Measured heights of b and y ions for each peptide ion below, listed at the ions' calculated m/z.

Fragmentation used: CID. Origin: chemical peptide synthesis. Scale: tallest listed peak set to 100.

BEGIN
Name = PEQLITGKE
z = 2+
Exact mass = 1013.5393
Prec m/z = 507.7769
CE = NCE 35
148.060 [4] "y1"
227.103 [48] "b2"
276.155 [8] "y2"
330.700 [3] "y6++"
333.177 [31] "y3"
355.161 [52] "b3"
394.729 [7] "y7++"
434.225 [100] "y4"
459.251 [7] "y8++"
468.245 [59] "b4"
547.309 [49] "y5"
581.329 [74] "b5"
660.393 [50] "y6"
682.377 [35] "b6"
739.398 [20] "b7"
788.451 [91] "y7"
867.493 [29] "b8"
917.494 [24] "y8"
END

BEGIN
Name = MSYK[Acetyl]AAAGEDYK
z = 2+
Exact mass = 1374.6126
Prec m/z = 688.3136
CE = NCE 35
219.080 [1] "b2"
310.176 [20] "y2"
377.174 [4] "y7++"
382.143 [3] "b3"
383.184 [2] "b7++"
425.203 [13] "y3"
476.216 [3] "b9++"
497.746 [5] "y9++"
533.729 [6] "b10++"
552.249 [23] "b4"
554.246 [10] "y4"
579.277 [82] "y10++"
611.267 [65] "y5"
615.261 [4] "b11++"
622.793 [11] "y11++"
623.286 [19] "b5"
682.304 [16] "y6"
694.323 [3] "b6"
753.341 [68] "y7"
765.360 [23] "b7"
822.381 [6] "b8"
824.378 [100] "y8"
951.424 [9] "b9"
994.484 [23] "y9"
1066.451 [13] "b10"
1157.547 [10] "y10"
1229.514 [5] "b11"
1244.579 [4] "y11"
END

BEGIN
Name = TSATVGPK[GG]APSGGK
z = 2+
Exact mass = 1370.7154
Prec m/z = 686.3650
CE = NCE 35
261.156 [2] "y3"
361.172 [3] "b4"
379.711 [1] "y7++"
428.238 [5] "y8++"
445.241 [24] "y5"
456.749 [10] "y9++"
460.240 [6] "b5"
464.248 [1] "b9++"
506.283 [7] "y10++"
516.278 [11] "y6"
517.262 [4] "b6"
556.807 [11] "y11++"
592.325 [15] "y12++"
635.841 [2] "y13++"
855.468 [36] "y8"
856.452 [13] "b8"
912.490 [100] "y9"
927.489 [12] "b9"
1011.558 [12] "y10"
1111.574 [2] "b11"
1112.606 [3] "y11"
END

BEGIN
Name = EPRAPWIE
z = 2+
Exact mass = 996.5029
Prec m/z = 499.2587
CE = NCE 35
148.060 [40] "y1"
261.145 [100] "y2"
383.204 [40] "b3"
425.732 [80] "b7++"
434.737 [40] "y7++"
447.224 [40] "y3"
454.241 [40] "b4"
544.277 [40] "y4"
551.294 [20] "b5"
615.314 [100] "y5"
737.373 [40] "b6"
850.457 [60] "b7"
END

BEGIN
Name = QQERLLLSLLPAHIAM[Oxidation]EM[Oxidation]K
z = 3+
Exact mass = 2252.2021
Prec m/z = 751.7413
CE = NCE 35
294.148 [7] "y2"
384.722 [4] "b6++"
423.191 [2] "y3"
441.264 [5] "b7++"
446.207 [12] "y7++"
481.725 [2] "y8++"
484.780 [25] "b8++"
530.252 [91] "y9++"
541.322 [25] "b9++"
542.268 [4] "b4"
570.226 [7] "y4"
586.794 [7] "y10++"
597.864 [16] "b10++"
641.263 [21] "y5"
643.336 [5] "y11++"
646.390 [5] "b11++"
655.352 [4] "b5"
681.909 [2] "b12++"
686.852 [7] "y12++"
743.394 [9] "y13++"
768.436 [5] "b6"
799.936 [4] "y14++"
806.980 [11] "b14++"
842.499 [23] "b15++"
856.478 [4] "y15++"
881.520 [12] "b7"
891.406 [20] "y7"
916.017 [5] "b16++"
934.528 [5] "y16++"
962.443 [9] "y8"
968.552 [14] "b8"
980.538 [41] "b17++"
999.050 [4] "y17++"
1054.056 [16] "b18++"
1059.496 [100] "y9"
1063.079 [11] "y18++"
1081.636 [23] "b9"
1172.580 [5] "y10"
1194.720 [57] "b10"
1362.810 [4] "b12"
END

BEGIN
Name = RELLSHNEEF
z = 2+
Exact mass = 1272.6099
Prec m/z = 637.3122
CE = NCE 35
368.709 [4] "b6++"
399.235 [2] "b3"
425.730 [17] "b7++"
490.251 [40] "b8++"
512.319 [15] "b4"
538.214 [2] "y4"
554.773 [100] "b9++"
599.351 [8] "b5"
675.273 [5] "y5"
736.410 [16] "b6"
762.305 [7] "y6"
850.453 [6] "b7"
875.389 [1] "y7"
979.496 [4] "b8"
END

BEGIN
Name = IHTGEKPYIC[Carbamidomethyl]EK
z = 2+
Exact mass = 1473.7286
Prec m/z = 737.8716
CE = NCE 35
251.150 [56] "b2"
276.155 [6] "y2"
352.198 [20] "b3"
409.219 [4] "b4"
436.186 [29] "y3"
463.740 [1] "b8++"
469.244 [10] "y7++"
520.282 [20] "b9++"
533.766 [4] "y8++"
538.262 [33] "b5"
549.270 [33] "y4"
600.298 [4] "b10++"
612.800 [40] "y10++"
664.819 [29] "b11++"
666.357 [29] "b6"
681.330 [67] "y11++"
712.333 [9] "y5"
763.410 [1] "b7"
809.386 [80] "y6"
926.473 [13] "b8"
937.481 [36] "y7"
1039.557 [29] "b9"
1066.524 [9] "y8"
1123.545 [50] "y9"
1199.588 [13] "b10"
1224.593 [100] "y10"
1328.630 [9] "b11"
END

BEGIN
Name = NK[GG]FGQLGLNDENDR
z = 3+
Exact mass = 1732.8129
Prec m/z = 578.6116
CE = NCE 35
175.119 [2] "y1"
252.632 [3] "b3++"
290.146 [3] "y2"
324.633 [2] "y5++"
345.172 [1] "b5++"
357.188 [51] "b2"
381.654 [13] "y6++"
401.714 [10] "b6++"
404.189 [13] "y3"
430.225 [10] "b7++"
438.196 [16] "y7++"
466.707 [17] "y8++"
486.767 [30] "b8++"
504.257 [26] "b3"
523.249 [24] "y9++"
533.231 [19] "y4"
543.788 [14] "b9++"
561.278 [17] "b4"
587.278 [2] "y10++"
601.302 [15] "b10++"
615.789 [41] "y11++"
648.258 [36] "y5"
665.823 [5] "b11++"
689.337 [100] "b5"
722.844 [2] "b12++"
762.301 [64] "y6"
780.358 [4] "b13++"
802.421 [20] "b6"
810.392 [4] "y13++"
859.442 [18] "b7"
875.385 [9] "y7"
932.407 [14] "y8"
972.526 [9] "b8"
1045.491 [2] "y9"
END

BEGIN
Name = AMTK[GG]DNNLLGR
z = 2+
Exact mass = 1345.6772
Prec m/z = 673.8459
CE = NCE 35
232.140 [17] "y2"
304.133 [2] "b3"
343.701 [3] "y6++"
345.224 [20] "y3"
445.195 [2] "b7++"
458.309 [12] "y4"
522.283 [18] "y8++"
546.270 [7] "b4"
572.807 [100] "y9++"
638.327 [7] "y10++"
661.297 [7] "b5"
686.394 [16] "y6"
775.340 [4] "b6"
801.421 [29] "y7"
889.383 [5] "b7"
1002.467 [11] "b8"
1043.559 [7] "y8"
1115.551 [19] "b9"
1144.607 [6] "y9"
1172.573 [3] "b10"
END

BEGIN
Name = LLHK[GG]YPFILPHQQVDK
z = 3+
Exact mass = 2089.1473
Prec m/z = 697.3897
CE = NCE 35
227.175 [2] "b2"
245.137 [4] "y4++"
262.140 [5] "y2"
303.690 [1] "b4++"
361.208 [3] "y3"
364.234 [6] "b3"
377.696 [9] "y6++"
385.221 [2] "b5++"
426.222 [33] "y7++"
433.748 [1] "b6++"
482.764 [13] "y8++"
489.267 [5] "y4"
507.282 [17] "b7++"
539.306 [7] "y9++"
563.824 [40] "b8++"
606.372 [34] "b4"
612.840 [6] "y10++"
617.325 [11] "y5"
620.366 [41] "b9++"
661.367 [21] "y11++"
668.892 [19] "b10++"
737.422 [5] "b11++"
742.898 [9] "y12++"
754.384 [10] "y6"
769.436 [12] "b5"
801.451 [4] "b12++"
851.437 [100] "y7"
863.967 [18] "y13++"
865.480 [8] "b13++"
866.488 [1] "b6"
915.015 [6] "b14++"
932.497 [18] "y14++"
964.521 [18] "y8"
972.528 [22] "b15++"
989.039 [2] "y15++"
1013.557 [11] "b7"
1077.605 [6] "y9"
1126.641 [11] "b8"
1224.674 [2] "y10"
1239.725 [16] "b9"
1321.726 [2] "y11"
END

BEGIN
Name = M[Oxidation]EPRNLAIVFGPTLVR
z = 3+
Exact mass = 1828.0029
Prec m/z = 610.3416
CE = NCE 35
293.190 [7] "y5++"
379.187 [1] "b6++"
387.271 [1] "y3"
395.235 [12] "y7++"
414.705 [5] "b7++"
444.769 [10] "y8++"
471.247 [25] "b8++"
488.319 [2] "y4"
501.311 [5] "y9++"
520.781 [100] "b9++"
536.829 [1] "y10++"
585.372 [44] "y5"
593.371 [7] "y11++"
594.316 [67] "b10++"
622.826 [34] "b11++"
642.393 [57] "y6"
644.282 [3] "b5"
671.353 [4] "b12++"
721.877 [1] "b13++"
776.970 [3] "y14++"
778.419 [3] "b14++"
789.462 [43] "y7"
828.403 [13] "b7"
888.530 [8] "y8"
941.487 [11] "b8"
1001.614 [2] "y9"
1040.556 [7] "b9"
1244.646 [1] "b11"
END

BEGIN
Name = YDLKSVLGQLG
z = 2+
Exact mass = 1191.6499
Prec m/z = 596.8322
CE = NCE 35
189.123 [9] "y2"
279.098 [7] "b2"
317.182 [2] "y3"
374.203 [18] "y4"
392.182 [6] "b3"
410.234 [2] "b7++"
438.745 [4] "b8++"
457.787 [3] "y9++"
487.287 [18] "y5"
502.774 [29] "b9++"
520.277 [11] "b4"
559.316 [100] "b10++"
586.356 [3] "y6"
607.309 [2] "b5"
673.388 [12] "y7"
706.377 [18] "b6"
801.483 [13] "y8"
819.461 [64] "b7"
876.483 [8] "b8"
914.567 [12] "y9"
1004.541 [64] "b9"
1029.594 [1] "y10"
END